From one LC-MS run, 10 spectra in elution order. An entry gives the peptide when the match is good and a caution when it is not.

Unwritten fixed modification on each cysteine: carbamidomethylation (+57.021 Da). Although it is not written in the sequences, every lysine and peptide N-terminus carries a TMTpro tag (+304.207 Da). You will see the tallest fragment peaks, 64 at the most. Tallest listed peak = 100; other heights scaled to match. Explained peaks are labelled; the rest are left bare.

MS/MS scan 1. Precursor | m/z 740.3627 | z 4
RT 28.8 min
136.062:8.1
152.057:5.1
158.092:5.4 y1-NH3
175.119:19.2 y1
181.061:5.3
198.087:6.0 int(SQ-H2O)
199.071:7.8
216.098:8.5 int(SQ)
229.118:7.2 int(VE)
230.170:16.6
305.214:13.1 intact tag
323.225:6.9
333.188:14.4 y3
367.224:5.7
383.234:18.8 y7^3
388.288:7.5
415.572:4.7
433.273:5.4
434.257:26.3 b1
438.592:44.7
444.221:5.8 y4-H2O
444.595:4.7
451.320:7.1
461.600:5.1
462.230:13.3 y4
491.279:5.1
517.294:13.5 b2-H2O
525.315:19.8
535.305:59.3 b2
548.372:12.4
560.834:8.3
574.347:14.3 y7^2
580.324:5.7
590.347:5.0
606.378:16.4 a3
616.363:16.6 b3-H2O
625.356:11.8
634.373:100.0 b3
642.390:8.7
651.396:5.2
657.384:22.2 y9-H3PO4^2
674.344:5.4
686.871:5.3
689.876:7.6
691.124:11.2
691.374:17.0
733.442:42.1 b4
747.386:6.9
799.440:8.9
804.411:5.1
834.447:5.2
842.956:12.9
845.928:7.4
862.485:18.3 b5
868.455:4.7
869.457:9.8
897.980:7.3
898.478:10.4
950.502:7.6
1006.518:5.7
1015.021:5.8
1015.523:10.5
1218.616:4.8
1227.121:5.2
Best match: ETVVESQSSQS[+79.9663]PS[+79.9663]PKRESAR with an M+1 precursor
Probability correct: 65%
Close rivals: ETVVESQS[+79.9663]SQSPS[+79.9663]PKRESAR with an M+1 precursor (confidence 10%); ETVVESQSS[+79.9663]QSPS[+79.9663]PKRESAR with an M+1 precursor (confidence 10%); ETVVES[+79.9663]QSSQSPS[+79.9663]PKRESAR with an M+1 precursor (confidence 10%)
The doubt is over which residue is modified.
From protein: MKIAA3013 protein (Scaf11, Q6ZPE9)
Residues: 874-893
Observed mass: 2957.422 Da (M+1 peak)

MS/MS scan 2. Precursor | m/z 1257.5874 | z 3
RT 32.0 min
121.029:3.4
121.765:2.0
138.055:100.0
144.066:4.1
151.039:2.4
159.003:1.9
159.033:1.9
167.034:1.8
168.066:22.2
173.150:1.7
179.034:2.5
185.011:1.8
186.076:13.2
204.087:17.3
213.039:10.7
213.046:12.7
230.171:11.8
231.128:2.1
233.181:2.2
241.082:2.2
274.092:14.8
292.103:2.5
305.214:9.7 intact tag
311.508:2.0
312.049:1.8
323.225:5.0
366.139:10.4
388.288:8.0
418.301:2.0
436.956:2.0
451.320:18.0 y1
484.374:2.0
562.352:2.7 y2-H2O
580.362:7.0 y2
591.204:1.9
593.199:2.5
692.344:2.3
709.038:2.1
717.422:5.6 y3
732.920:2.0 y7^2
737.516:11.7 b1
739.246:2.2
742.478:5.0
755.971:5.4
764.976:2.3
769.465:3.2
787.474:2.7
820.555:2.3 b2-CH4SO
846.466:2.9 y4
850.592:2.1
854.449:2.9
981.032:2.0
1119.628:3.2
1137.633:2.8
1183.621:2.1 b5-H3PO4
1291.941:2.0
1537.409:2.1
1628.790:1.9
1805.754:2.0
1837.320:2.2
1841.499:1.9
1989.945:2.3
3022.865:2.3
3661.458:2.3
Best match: KM[+15.9949]S[+79.9663]DDDEDDEEEYGKEEHEK with an M+1 precursor
Probability correct: 55%
Close rivals: KM[+15.9949]SDDDEDDEEEY[+79.9663]GKEEHEK with an M+1 precursor (confidence 35%)
The doubt is over which residue is modified.
From protein: Transcription elongation factor SPT6 (Supt6h, Q62383)
Residues: 123-142
Observed mass: 3769.740 Da (M+1 peak)

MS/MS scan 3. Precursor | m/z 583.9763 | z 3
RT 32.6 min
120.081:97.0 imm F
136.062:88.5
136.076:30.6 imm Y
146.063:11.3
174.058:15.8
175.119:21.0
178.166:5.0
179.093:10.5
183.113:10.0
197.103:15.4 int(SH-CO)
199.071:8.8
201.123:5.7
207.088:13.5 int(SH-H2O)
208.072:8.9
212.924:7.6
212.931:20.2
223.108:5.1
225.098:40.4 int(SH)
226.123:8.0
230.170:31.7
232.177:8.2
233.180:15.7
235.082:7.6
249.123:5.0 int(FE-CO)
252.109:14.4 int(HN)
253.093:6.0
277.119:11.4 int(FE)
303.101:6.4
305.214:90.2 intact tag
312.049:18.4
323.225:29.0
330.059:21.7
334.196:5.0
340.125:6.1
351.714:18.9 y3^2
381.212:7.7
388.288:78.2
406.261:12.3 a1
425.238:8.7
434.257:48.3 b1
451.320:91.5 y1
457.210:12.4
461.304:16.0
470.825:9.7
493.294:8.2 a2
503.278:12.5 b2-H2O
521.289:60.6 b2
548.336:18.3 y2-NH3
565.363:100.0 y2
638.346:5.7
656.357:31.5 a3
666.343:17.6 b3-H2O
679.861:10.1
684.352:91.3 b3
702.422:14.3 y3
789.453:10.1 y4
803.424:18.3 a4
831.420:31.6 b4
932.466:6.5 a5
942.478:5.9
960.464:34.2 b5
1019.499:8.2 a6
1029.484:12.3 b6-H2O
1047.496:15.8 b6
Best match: ESYFESHNK with an M+1 precursor
Probability correct: 99%
Close rivals: -
Backbone bonds with an ion: 8 of 8
From protein: Peregrin (Brpf1, B2RRD7)
Residues: 254-262
Observed mass: 1748.907 Da (M+1 peak)
Order not shown by the fragments: none

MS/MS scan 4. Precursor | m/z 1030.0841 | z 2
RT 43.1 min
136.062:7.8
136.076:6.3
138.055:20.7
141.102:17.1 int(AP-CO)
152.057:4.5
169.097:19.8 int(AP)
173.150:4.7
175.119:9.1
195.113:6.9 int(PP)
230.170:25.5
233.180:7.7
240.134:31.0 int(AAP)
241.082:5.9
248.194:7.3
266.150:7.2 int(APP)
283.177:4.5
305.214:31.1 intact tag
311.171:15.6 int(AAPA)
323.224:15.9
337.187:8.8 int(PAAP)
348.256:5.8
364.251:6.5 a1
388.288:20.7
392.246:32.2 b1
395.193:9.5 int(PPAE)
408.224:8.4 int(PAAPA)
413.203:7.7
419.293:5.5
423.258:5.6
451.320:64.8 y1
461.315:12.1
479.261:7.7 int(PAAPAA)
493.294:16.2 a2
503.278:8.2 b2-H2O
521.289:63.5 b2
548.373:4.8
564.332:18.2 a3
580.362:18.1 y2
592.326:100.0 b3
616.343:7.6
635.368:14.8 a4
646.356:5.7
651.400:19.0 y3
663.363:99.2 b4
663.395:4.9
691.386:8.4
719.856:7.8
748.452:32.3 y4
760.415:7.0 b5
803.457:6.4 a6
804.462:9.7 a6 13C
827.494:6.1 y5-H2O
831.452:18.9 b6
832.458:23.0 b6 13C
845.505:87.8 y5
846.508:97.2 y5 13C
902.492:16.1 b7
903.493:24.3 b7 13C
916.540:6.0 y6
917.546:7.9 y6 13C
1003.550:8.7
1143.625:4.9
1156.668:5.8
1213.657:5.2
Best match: SEAAPAAPAAAPPAEK with an M+2 precursor
Probability correct: 99%
Close rivals: -
Backbone bonds with an ion: 13 of 15
From protein: Histone H1.2 (H1-2, P15864)
Residues: 2-17
Observed mass: 2058.154 Da (M+2 peak)
Order not shown by the fragments: P8-A10

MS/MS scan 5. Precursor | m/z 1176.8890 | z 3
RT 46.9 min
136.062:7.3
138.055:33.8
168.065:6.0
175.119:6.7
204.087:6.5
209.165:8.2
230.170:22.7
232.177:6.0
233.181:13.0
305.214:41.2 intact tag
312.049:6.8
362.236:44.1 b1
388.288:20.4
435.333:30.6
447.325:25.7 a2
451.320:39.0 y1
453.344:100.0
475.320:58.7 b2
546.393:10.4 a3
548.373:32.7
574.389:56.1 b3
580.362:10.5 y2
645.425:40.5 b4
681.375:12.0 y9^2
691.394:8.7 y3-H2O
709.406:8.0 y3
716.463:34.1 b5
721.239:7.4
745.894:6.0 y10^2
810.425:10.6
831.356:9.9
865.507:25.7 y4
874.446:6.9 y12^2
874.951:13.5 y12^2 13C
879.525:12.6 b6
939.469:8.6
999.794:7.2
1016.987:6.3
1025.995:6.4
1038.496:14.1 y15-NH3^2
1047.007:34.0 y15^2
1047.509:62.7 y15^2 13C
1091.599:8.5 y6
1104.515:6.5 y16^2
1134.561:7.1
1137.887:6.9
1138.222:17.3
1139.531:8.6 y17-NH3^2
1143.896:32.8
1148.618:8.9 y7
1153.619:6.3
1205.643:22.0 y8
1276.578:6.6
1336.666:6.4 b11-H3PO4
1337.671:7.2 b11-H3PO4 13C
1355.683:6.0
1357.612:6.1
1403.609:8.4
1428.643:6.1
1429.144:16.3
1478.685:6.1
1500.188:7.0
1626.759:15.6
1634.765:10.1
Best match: GLVAAYS[+79.9663]GESDSEEEQERGGPEREEK with an M+2 precursor
Probability correct: 70%
Close rivals: GLVAAYSGES[+79.9663]DSEEEQERGGPEREEK with an M+2 precursor (confidence 25%)
The doubt is over which residue is modified.
From protein: RNA-binding protein 10 (Rbm10, Q99KG3)
Residues: 727-752
Observed mass: 3527.645 Da (M+2 peak)

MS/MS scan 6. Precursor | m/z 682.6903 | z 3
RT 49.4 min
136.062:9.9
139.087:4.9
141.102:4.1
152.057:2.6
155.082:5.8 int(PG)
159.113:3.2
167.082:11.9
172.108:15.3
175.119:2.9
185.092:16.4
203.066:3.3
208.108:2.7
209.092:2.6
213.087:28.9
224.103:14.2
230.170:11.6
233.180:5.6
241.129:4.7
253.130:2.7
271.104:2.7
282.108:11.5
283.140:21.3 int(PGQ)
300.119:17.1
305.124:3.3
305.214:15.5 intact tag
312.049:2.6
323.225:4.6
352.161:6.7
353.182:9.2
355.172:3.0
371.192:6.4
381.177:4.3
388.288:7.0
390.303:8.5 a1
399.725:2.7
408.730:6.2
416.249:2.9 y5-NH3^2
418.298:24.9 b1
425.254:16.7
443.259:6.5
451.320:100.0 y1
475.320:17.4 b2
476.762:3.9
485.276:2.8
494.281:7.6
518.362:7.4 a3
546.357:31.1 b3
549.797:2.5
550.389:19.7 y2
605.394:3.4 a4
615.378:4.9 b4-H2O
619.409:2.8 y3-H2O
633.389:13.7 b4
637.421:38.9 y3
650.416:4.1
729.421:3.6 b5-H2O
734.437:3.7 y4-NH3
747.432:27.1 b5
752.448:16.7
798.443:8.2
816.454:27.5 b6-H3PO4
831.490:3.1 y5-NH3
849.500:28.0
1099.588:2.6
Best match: LGASNS[+79.9663]PGQPNSVK with an M+2 precursor
Probability correct: 55%
Close rivals: LGASNSPGQPN[+0.9840]S[+79.9663]VK with an M+1 precursor (confidence 25%); another sequence or form (confidence 20%)
Observed mass: 2045.049 Da (M+2 peak)

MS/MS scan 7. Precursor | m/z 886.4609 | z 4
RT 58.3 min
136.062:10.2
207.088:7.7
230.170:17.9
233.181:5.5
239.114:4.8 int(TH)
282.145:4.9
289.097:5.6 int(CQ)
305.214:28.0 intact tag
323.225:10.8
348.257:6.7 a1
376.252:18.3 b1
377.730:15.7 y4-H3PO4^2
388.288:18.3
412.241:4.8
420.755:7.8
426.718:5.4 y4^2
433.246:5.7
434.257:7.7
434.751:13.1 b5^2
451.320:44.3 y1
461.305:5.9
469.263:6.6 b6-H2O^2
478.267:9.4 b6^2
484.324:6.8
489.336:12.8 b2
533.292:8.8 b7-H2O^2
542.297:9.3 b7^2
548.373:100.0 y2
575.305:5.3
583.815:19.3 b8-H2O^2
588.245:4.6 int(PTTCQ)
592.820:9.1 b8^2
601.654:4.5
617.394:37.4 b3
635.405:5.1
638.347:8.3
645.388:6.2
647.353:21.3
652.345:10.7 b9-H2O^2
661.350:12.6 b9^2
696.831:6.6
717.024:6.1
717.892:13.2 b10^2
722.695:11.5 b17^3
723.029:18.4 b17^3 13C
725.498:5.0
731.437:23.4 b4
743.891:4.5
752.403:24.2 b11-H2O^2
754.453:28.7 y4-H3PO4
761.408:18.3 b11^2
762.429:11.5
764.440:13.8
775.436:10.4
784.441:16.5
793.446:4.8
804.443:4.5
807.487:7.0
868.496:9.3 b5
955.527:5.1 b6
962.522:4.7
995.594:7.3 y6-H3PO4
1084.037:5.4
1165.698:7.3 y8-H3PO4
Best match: AIQNHSQTHLSPTTCQGIAVLQHS[+79.9663]PK with an M+1 precursor
Probability correct: 99%
Close rivals: -
Backbone bonds with an ion: 15 of 25
From protein: Hemogen (Hemgn, Q9ERZ0)
Residues: 148-173
Observed mass: 3541.814 Da (M+1 peak)
Order not shown by the fragments: P12-G17, I18-Q22, H23-S24

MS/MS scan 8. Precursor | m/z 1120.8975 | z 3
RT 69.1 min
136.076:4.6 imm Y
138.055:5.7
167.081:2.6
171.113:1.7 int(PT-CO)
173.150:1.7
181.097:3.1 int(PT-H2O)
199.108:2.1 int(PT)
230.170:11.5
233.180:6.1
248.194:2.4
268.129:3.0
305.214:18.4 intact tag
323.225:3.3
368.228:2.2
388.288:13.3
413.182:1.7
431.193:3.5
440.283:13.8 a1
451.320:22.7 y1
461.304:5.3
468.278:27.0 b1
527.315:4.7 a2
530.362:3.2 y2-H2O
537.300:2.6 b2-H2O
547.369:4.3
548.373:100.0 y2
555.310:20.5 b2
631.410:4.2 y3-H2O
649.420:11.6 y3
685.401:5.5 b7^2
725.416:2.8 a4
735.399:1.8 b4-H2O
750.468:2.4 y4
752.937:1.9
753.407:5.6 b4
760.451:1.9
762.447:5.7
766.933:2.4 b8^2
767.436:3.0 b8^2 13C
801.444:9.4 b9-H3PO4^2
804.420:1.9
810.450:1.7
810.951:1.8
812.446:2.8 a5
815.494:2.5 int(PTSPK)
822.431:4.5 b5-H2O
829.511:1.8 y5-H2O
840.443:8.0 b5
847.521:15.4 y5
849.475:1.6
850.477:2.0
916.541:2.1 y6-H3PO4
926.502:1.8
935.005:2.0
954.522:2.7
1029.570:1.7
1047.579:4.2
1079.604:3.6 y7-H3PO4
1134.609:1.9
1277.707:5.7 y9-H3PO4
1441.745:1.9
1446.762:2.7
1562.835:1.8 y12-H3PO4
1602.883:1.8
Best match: YSPTSPKYS[+79.9663]PTSPTYS[+79.9663]PTTPK with an M+1 precursor
Probability correct: 80%
Close rivals: YSPTSPKYSPTS[+79.9663]PTYS[+79.9663]PTTPK with an M+1 precursor (confidence 10%)
The doubt is over which residue is modified.
From protein: DNA-directed RNA polymerase II subunit RPB1 (Polr2a, P08775)
Residues: 1867-1887
Observed mass: 3359.671 Da (M+1 peak)

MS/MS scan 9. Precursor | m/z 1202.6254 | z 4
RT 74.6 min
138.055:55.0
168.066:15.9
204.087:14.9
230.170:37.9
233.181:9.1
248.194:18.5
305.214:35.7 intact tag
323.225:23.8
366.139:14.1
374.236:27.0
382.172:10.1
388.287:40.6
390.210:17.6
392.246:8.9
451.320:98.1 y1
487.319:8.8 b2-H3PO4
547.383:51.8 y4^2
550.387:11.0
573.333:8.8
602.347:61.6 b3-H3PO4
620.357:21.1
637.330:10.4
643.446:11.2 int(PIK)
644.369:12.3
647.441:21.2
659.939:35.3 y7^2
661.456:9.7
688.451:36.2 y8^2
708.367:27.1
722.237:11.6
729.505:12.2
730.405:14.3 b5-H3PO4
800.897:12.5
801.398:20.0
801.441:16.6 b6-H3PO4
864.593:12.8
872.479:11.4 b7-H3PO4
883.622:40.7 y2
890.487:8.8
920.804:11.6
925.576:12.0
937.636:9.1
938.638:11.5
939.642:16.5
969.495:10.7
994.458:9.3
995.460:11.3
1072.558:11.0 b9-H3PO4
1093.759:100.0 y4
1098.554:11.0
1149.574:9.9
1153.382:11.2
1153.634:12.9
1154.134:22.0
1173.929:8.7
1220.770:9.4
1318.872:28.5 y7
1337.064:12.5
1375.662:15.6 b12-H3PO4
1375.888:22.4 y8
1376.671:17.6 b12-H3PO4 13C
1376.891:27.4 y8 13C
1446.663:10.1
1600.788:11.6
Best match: S[+79.9663]LDGAAAAESTDRS[+79.9663]PRPTSAPAIAQSQVTEGPGAPIKK with an M+2 precursor
Probability correct: 50%
Close rivals: S[+79.9663]LDGAAAAESTDRSPRPTS[+79.9663]APAIAQSQVTEGPGAPIKK with an M+2 precursor (confidence 10%); S[+79.9663]LDGAAAAESTDRSPRPTSAPAIAQS[+79.9663]QVTEGPGAPIKK with an M+2 precursor (confidence 10%); S[+79.9663]LDGAAAAESTDRSPRPT[+79.9663]SAPAIAQSQVTEGPGAPIKK with an M+2 precursor (confidence 5%); another sequence or form (confidence 25%)
The doubt is over which residue is modified.
Observed mass: 4806.472 Da (M+2 peak)

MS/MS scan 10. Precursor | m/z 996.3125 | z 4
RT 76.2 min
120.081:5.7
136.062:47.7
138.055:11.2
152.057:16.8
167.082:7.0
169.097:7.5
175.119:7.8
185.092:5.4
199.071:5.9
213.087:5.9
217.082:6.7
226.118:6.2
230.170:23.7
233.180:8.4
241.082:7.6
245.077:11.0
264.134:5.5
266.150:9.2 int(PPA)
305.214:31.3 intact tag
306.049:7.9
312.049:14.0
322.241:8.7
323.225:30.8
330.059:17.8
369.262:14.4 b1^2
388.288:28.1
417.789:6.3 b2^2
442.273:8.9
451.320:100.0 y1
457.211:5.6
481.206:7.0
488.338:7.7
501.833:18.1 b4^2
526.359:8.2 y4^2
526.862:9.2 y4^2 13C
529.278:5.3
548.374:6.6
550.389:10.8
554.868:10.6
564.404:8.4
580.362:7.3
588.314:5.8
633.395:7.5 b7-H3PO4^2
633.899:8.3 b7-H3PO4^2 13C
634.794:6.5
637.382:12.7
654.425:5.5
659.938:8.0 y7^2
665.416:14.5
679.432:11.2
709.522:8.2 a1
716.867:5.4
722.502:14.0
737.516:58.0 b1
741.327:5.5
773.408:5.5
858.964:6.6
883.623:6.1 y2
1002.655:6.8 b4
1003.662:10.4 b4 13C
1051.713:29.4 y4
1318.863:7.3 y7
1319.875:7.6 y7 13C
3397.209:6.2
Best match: KPPAPPS[+79.9663]PVQSQSPSTNWSPAVPAKK with an M+2 precursor
Probability correct: 85%
Close rivals: another sequence or form (confidence 15%)
Backbone bonds with an ion: 7 of 25
From protein: Serine/arginine repetitive matrix protein 1 (Srrm1, Q52KI8)
Residues: 804-829
Observed mass: 3981.221 Da (M+2 peak)
Order not shown by the fragments: P3-A4, P5-S19, P20-V22, P23-A24

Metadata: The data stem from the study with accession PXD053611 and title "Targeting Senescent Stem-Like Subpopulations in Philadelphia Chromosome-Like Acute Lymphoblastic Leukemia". This sample is of Mus musculus origin. Recorded for this sample: run type: fraction series; material: leukemia cells from xenograft; health: CRLF2-rearranged Ph-like B-cell acute lymphoblastic leukemia; treatment: ruxolitinib in vivo; extract: TiO2 phosphopeptide enrichment; mixed channels: ruxolitinib 0, 3, 7, 28, 56 days in two xenograft models; fraction: 2. Digestion was done with trypsin. Tandem mass spectra were obtained on Q Exactive HF by means of HCD fragmentation.